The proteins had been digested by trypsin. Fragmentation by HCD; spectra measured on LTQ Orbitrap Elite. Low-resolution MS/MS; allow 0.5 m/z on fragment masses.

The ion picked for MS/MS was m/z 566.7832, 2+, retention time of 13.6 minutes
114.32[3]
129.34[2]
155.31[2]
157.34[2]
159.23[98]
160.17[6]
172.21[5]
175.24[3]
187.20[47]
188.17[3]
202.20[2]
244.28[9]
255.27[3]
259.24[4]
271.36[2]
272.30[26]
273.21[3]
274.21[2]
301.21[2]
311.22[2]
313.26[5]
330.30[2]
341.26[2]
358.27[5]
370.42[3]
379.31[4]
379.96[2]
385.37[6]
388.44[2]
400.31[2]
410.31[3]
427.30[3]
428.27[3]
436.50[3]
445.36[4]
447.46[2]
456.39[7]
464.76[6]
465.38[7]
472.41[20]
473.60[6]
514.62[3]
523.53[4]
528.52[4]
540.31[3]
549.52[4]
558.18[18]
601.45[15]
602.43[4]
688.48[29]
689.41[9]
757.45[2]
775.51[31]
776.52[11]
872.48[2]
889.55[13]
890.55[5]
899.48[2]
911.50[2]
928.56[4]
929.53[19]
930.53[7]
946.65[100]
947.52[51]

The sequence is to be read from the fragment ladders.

The precursor ion at m/z 566.7832 carries charge 2+, so its neutral mass is 1131.552 Da.

Beginning at water plus a proton (19.018), read the y ions from the C-terminus:
y1 175.24: +156.22 = R
y2 272.30: +97.06 = P
y3 385.37: +113.07 = L/I
y4 472.41: +87.04 = S
y5 601.45: +129.04 = E
y6 688.48: +87.03 = S
y7 775.51: +87.03 = S
y8 889.55: +114.04 = N
y9 946.65: +57.10 = G
Interval from the last y ion to the full peptide (MH+): 185.91 = a gap consistent with W, or A + D, or E + G, or S + V

With a proton (1.007) as the starting point, the b ladder from the N-terminus reads:
b? 187.20: +186.19 = a gap consistent with W, or A + D, or E + G, or S + V
b? 244.28: +57.08 = G
b? 358.27: +113.99 = N

So far the sequence reads {186.19}GNSSESLPR, with masses in place of the unread parts. Any L could be I.

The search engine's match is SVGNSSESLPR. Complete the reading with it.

- SV: calculated 186.100, observed 186.19
Calculated mass 1131.552 Da; observed 1131.552 Da.

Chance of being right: 99%
Marked peaks:
159.23: a2
175.24: y1
187.20: b2
244.28: b3
255.27: y2-NH3
272.30: y2
341.26: b4-NH3
358.27: b4
385.37: y3
427.30: b5-H2O
428.27: b5-NH3
472.41: y4
473.60: y4 M+1
523.53: y10 2+
558.18: precursor-H2O 2+
601.45: y5
602.43: y5 M+1
688.48: y6
689.41: y6 M+1
757.45: y7-H2O
775.51: y7
776.52: y7 M+1
872.48: y8-NH3
889.55: y8
890.55: y8 M+1
928.56: y9-H2O
929.53: y9-NH3
946.65: y9
947.52: y9 M+1